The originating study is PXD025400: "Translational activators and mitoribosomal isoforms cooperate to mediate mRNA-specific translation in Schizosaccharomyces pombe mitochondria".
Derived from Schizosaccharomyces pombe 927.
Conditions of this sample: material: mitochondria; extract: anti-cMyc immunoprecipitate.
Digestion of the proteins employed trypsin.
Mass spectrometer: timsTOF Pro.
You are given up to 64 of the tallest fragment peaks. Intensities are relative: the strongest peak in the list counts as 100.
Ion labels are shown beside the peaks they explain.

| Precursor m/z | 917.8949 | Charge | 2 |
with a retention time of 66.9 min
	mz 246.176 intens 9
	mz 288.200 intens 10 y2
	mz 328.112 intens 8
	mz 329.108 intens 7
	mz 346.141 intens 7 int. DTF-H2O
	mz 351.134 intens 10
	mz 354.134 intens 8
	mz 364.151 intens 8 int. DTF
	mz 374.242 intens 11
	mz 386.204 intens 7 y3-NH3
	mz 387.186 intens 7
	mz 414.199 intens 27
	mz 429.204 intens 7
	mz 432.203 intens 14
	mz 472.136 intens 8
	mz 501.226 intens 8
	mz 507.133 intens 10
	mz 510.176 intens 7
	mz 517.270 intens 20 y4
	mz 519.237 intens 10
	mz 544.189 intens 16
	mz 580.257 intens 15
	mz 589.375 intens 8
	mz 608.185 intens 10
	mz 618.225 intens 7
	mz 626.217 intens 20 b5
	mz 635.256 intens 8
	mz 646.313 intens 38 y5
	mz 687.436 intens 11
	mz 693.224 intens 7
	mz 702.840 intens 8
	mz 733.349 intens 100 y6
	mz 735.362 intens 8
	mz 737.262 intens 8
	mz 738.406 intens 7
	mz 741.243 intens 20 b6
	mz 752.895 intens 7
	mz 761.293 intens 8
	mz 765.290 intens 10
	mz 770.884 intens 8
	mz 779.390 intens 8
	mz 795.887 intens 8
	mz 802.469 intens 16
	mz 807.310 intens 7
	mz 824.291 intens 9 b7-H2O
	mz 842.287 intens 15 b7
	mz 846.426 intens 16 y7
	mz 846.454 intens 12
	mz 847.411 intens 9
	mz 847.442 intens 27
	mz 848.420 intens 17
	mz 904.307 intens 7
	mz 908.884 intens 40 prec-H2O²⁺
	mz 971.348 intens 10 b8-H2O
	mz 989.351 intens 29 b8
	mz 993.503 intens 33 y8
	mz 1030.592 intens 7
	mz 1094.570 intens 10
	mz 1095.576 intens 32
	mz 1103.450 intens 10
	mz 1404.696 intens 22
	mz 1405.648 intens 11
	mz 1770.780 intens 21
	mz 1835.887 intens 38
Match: AYDM[+15.9949]EDTFISENDIR (0.99)
Modified residues: oxidation on M4 | Chemical formula: C77H115N19O31S | Monoisotopic mass: 1833.7727 Da | Precursor error: +1.4 ppm | Explained intensity: 40% | Cleavages seen: 8 of 14 | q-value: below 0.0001 | From protein: ATP-binding cassette transporter abc2 (abc2, Q10185) | Position in protein: 1111-1125 | Organism: Schizosaccharomyces pombe | Precursor neutral mass: 1833.775 Da | Order taken from the database: A1-E5, N12-D13, I14-R15
Probably mixed in: ASSSVSGDDDLDVTIQVK [z=2] - y3 374.242, b6 519.237, y6 687.436, y7 802.469